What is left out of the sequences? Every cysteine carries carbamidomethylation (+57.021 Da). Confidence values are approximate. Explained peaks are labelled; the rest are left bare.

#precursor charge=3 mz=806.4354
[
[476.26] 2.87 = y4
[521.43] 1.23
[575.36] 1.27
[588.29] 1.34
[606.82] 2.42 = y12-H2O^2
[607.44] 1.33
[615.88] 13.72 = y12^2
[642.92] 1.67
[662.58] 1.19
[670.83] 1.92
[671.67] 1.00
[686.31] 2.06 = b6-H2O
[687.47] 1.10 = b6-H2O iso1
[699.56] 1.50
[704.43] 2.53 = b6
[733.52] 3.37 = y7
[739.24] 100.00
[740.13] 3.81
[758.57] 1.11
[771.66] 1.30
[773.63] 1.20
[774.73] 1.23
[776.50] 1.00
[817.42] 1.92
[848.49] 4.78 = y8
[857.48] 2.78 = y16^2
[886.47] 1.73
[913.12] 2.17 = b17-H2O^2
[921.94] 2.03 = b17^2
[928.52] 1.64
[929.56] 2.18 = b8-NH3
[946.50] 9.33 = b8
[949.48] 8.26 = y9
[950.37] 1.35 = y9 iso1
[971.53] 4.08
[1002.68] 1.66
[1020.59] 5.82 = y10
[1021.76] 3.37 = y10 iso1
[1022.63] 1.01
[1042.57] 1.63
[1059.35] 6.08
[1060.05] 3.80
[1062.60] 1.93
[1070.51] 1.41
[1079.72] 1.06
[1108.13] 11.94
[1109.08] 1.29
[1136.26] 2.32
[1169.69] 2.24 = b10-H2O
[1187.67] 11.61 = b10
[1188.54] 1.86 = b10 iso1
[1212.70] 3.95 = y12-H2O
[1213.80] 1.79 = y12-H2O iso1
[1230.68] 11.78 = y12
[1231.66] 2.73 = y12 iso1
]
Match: QLSEFVLELQPLATDSAVTVEK (near certain, 99%)
PTMs: none; Elemental formula: C108H177N25O37; Monoisotopic mass: 2416.2737 Da; Precursor neutral mass: 2416.284 Da; Order not shown by the fragments: Q1-V6, L7-E8, L9-Q10, P11-L12, S16-A17, T19-K22

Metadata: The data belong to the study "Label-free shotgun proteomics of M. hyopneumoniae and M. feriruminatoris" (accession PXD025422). Species listed for the study: Mesomycoplasma hyopneumoniae 232 and Mycoplasma feriruminatoris. Sample details: strain: 232; material: cells; medium: Hayflick medium without glucose with 0.5% sodium pyruvate; time: 48 h growth. Proteins were subjected to digestion with trypsin. Acquired on LTQ Orbitrap Velos with CID. The fragment scans are low resolution (about ±0.5 m/z).